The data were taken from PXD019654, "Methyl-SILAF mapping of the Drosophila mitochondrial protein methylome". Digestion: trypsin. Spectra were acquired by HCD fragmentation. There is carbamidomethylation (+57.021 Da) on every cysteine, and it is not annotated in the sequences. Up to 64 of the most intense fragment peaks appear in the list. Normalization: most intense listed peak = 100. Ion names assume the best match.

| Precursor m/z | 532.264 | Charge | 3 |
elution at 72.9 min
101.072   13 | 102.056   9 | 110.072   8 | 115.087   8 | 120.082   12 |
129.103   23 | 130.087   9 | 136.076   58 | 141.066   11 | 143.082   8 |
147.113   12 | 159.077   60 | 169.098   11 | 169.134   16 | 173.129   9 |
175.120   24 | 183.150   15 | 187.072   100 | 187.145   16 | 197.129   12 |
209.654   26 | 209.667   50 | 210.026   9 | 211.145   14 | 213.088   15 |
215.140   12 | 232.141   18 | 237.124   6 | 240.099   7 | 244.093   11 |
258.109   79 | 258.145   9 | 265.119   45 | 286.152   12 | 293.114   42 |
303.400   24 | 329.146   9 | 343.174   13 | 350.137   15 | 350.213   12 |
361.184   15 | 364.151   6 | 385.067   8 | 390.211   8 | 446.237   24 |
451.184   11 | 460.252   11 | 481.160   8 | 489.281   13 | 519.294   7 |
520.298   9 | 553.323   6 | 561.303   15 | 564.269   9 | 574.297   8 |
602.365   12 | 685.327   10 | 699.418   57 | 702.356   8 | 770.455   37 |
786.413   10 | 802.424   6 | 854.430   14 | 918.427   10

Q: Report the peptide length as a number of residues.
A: The peptide is 14 residues long.

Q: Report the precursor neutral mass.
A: Computed: 1593.770 Da. Method: (m/z − 1.00728) × 3.

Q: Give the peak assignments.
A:
147.113,y1 +K
446.237,y4 +GNQ
574.297,y5 +Q
702.356,y6 +Q
918.427,y8 +TD
215.140,b2 +IT
564.269,b5 +YGE
129.103,y1-H2O
130.087,y1-NH3
258.145,y2-NH3
685.327,y6-NH3
197.129,b2-H2O
187.145,a2
350.213,a3
101.072,imm. Q
102.056,imm. E
136.076,imm. Y

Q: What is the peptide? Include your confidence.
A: ITYGEITDQQGNQK 99%
Likely co-fragmented peptide: YEAPLVNTR [z=2] - y1 175.120, b2 293.114, b3 364.151, y3 390.211, y4 489.281, y5 602.365, y6 699.418, y7 770.455